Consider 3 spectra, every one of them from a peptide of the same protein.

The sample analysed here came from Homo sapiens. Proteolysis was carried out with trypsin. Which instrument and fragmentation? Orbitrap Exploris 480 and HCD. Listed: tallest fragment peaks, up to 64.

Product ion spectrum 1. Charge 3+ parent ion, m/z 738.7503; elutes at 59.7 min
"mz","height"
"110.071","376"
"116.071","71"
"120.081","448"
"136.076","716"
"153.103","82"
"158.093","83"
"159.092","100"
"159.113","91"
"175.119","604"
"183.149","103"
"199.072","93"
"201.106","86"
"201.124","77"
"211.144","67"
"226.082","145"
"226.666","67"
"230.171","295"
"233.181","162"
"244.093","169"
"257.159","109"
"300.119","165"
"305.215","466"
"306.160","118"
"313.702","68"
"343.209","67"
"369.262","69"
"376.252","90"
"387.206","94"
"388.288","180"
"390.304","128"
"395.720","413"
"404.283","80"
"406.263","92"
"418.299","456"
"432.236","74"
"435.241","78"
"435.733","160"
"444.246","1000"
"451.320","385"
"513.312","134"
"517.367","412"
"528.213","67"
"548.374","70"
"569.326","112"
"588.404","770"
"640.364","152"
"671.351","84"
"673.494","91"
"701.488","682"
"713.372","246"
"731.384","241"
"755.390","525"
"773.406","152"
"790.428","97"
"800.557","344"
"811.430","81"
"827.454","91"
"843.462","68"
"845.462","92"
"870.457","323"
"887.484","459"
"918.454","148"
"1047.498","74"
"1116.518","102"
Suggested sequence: [TMTpro]-LVALVPMPSDPPFNTRR
Probability: 99%
Identified fragments:
- y1, 175.12
- y6, 790.43
- y6²⁺, 395.72
- y7, 887.48
- y7²⁺, 444.25
- b1, 418.30
- b2, 517.37
- b3, 588.40
- b4, 701.49
- b5, 800.56
- y1-NH3, 158.09
- y6-NH3, 773.41
- y6-NH3²⁺, 387.21
- y7-NH3, 870.46
- y7-H2O²⁺, 435.24
- y7-NH3²⁺, 435.73
- a1, 390.30
- a4, 673.49
- int(PSD), 300.12
- int(PMPSD), 528.21
- int(PPFNTR), 713.37
- imm(F), 120.08
- tag ion, 305.22

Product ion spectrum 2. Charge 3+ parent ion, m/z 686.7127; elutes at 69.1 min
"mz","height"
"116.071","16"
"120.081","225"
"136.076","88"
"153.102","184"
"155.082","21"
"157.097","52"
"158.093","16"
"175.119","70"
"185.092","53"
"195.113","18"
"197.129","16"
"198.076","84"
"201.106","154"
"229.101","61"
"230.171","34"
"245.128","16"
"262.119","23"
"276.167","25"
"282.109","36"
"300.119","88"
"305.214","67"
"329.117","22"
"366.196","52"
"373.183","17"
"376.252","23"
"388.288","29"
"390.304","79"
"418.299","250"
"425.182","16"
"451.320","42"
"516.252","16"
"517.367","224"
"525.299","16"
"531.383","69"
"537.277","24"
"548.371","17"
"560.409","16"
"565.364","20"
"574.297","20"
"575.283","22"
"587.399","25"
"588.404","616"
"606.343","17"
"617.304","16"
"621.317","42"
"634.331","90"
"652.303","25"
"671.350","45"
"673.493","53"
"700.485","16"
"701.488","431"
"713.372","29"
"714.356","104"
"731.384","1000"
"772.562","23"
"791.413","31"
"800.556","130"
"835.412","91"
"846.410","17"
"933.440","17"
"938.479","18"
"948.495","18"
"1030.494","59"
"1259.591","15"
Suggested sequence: [TMTpro]-LVALVPMPSDPPFNTR
Probability: 99%
Identified fragments:
- y1, 175.12
- y2, 276.17
- y4, 537.28
- y5, 634.33
- y6, 731.38
- y6²⁺, 366.20
- y7, 846.41
- y8, 933.44
- y9, 1030.49
- b1, 418.30
- b2, 517.37
- b3, 588.40
- b4, 701.49
- b5, 800.56
- y1-NH3, 158.09
- y3-NH3, 373.18
- y5-NH3, 617.30
- y6-H2O, 713.37
- y6-NH3, 714.36
- a1, 390.30
- a3, 560.41
- a4, 673.49
- a5, 772.56
- int(PS-CO), 157.10
- int(PS), 185.09
- int(PP), 195.11
- int(VP), 197.13
- int(PM-CO), 201.11
- int(PM), 229.10
- int(PF), 245.13
- int(FN), 262.12
- int(PSD-H2O), 282.11
- int(PSD), 300.12
- imm(F), 120.08
- tag ion, 305.21

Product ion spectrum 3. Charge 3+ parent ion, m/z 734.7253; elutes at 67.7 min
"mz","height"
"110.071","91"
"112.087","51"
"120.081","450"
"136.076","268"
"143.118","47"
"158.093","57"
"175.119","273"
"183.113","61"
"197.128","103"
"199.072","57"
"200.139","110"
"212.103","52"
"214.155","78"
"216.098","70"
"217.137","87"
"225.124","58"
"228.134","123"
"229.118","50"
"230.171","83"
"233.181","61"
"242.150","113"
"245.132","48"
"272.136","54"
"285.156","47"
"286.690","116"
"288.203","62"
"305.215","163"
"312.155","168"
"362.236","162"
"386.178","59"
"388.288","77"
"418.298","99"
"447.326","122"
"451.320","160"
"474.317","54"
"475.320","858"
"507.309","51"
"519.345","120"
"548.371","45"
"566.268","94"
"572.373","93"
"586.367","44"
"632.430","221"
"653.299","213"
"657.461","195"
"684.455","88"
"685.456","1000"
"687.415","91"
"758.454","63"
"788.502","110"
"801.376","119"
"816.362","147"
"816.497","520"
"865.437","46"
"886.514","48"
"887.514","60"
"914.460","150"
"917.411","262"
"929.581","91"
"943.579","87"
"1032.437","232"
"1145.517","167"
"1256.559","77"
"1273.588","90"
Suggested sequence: [TMTpro]-GLPLMIQIDTYSYNNR
Probability: 99%
Identified fragments:
- y1, 175.12
- y4, 566.27
- y5, 653.30
- y6, 816.36
- y7, 917.41
- y8, 1032.44
- y9, 1145.52
- y10, 1273.59
- b1, 362.24
- b2, 475.32
- b3, 572.37
- b4, 685.46
- b5, 816.50
- b6, 929.58
- y1-NH3, 158.09
- y2-NH3, 272.14
- y3-NH3, 386.18
- y10-NH3, 1256.56
- a2, 447.33
- a4, 657.46
- a5, 788.50
- int(IQ-CO), 214.16
- int(LM-CO), 217.14
- int(ID), 229.12
- int(IQ), 242.15
- int(LM), 245.13
- imm(R-NH3), 112.09
- imm(Y), 136.08
- tag ion, 305.22

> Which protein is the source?
Grainyhead-like protein 2 homolog (GRHL2, Q6ISB3).

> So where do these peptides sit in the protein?
LVALVPMPSDPPFNTR (11-26), LVALVPMPSDPPFNTRR (11-27), GLPLMIQIDTYSYNNR (386-401).

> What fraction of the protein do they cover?
Residues covered: 33; residues in the protein: 625; coverage: 5%.